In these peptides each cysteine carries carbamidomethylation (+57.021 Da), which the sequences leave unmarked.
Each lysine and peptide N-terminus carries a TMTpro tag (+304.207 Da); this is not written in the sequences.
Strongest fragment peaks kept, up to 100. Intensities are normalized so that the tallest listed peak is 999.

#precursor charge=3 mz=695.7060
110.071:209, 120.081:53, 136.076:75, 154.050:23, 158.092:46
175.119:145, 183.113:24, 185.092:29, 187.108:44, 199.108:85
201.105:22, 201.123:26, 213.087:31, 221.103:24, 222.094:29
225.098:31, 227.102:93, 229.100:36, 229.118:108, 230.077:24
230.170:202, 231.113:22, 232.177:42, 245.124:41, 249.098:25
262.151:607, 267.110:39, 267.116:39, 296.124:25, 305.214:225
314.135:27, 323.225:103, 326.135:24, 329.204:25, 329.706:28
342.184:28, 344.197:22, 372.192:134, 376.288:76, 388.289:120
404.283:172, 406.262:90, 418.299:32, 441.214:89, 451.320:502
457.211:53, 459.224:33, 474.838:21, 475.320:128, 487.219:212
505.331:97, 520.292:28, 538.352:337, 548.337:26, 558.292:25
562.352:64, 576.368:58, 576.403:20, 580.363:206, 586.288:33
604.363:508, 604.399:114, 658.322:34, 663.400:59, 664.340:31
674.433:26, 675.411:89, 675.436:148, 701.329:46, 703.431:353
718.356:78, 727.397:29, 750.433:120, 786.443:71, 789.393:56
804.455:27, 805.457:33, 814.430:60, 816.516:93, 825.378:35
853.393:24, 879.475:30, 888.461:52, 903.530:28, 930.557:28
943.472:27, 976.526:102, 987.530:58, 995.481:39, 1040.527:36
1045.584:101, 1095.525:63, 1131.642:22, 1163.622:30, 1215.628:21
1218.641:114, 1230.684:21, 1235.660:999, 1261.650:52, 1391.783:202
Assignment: VAEVLNDPESM(ox)EK
Reliability: 99%
Precursor mass error: +0.2 ppm
Explained intensity: 34%
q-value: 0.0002
Residues the ladder does not order: none
Peak assignments: internal PES-H2O (296.124), cleaved tag (305.214), internal PES (314.135), a1 (376.288), b1 (404.283), y1 (451.320), b2 (475.320), y2-H2O (562.352), a3 (576.368), y2 (580.363), b3 (604.363), y3-CH4SO (663.400), a4 (675.436), b4 (703.431), y3 (727.397), y4-CH4SO (750.433), y4 (814.430), b5 (816.516), y5-CH4SO (879.475), b6 (930.557), y5 (943.472), y6-CH4SO (976.526), y6 (1040.527), b7 (1045.584)

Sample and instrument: The sample derives from Mus musculus. Recorded for this sample: material: chondrocytes; extract: total protein (unenriched); fraction: 07. The digesting enzyme was trypsin. These spectra were measured on Orbitrap Fusion Lumos.